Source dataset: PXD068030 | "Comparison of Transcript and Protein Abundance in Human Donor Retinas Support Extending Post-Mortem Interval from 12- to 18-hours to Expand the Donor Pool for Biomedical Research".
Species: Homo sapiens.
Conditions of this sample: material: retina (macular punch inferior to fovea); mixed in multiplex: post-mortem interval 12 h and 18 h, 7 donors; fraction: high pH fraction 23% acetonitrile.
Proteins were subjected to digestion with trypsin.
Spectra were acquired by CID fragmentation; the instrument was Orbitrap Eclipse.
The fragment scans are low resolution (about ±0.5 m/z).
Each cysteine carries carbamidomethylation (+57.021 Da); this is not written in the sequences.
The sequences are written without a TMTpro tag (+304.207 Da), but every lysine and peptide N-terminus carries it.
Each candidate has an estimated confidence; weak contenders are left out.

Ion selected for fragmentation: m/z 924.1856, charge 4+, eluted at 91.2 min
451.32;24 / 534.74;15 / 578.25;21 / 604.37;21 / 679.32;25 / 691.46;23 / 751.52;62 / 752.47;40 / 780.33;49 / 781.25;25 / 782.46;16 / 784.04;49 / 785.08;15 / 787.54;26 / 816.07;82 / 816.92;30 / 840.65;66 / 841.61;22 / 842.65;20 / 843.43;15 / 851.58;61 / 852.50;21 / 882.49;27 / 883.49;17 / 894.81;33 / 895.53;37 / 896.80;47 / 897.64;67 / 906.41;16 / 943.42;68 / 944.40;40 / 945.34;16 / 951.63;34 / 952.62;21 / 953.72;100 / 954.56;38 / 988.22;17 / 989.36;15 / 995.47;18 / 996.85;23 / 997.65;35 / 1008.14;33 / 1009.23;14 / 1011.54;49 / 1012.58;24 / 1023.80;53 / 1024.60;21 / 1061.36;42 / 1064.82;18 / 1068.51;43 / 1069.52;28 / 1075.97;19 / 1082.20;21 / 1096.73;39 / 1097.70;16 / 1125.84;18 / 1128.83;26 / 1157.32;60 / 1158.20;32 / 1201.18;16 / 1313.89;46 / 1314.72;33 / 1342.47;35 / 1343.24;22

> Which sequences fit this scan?
DLAFMEGPESGGAILISAGAGDCNIYTTDCQR - secure, 99%

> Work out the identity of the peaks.
953.72 b16 2+, 816.07 y14 2+, 943.42 y7, 751.52 b4, 851.58 y15 2+, 1157.32 y22 2+, 1023.80 b18-H2O 2+, 780.33 y6, 1011.54 b6, 1313.89 y25 2+, 1068.51 b7, 1061.36 b19 2+, 944.40 y7 M+1, 752.47 b4 M+1, 1096.73 b20 2+, 1342.47 y26 2+, 951.63 y17 2+, 894.81 y16 2+, 1008.14 y18 2+, 1069.52 b7 M+1, 882.49 b5, 787.54 y13 2+, 1128.83 y21 2+, 679.32 y5, 781.25 y6 M+1, 1012.58 b6 M+1, 691.46 b10 2+, 578.25 y4, 604.37 b3, 1064.82 y19 2+, 883.49 b5 M+1, 988.22 b17-H2O 2+

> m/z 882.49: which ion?
You are looking at b5 at m/z 882.49, which corresponds to the first 5 residues (DLAFM), charge 1+.